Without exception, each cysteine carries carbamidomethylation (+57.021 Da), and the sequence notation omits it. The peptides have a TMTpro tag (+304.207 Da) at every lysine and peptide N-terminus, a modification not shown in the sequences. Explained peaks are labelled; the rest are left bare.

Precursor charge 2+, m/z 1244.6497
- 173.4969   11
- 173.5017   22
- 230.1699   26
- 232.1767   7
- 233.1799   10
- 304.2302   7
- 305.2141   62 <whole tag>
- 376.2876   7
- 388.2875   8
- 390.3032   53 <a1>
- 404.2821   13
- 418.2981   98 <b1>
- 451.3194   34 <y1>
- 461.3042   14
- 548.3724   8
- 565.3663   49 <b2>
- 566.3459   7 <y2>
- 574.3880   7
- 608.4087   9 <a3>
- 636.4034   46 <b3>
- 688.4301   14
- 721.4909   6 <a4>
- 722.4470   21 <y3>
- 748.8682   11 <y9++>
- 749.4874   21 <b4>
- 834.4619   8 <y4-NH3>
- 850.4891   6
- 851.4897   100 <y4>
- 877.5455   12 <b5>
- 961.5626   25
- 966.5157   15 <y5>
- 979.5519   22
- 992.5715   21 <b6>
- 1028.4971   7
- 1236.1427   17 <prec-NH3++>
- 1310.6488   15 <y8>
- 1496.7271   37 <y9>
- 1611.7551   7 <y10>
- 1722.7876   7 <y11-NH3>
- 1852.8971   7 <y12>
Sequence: IFALQDWSQEDERDK
ID confidence: 0.99
Modified residues: only the fixed ones; Precursor error: -1.7 ppm; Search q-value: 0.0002; From protein: Succinate--CoA ligase [ADP-forming] subunit beta, mitochondrial (Sucla2, A0A8I6A1U8); Position in protein: 276-290; Observed mass: 2487.285 Da

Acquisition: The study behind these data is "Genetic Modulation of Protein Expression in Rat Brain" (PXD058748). Sample species: Rattus norvegicus. Experimental condition: material: whole brain. Enzyme: trypsin. The instrument in this experiment was Orbitrap Fusion; ions were fragmented by HCD.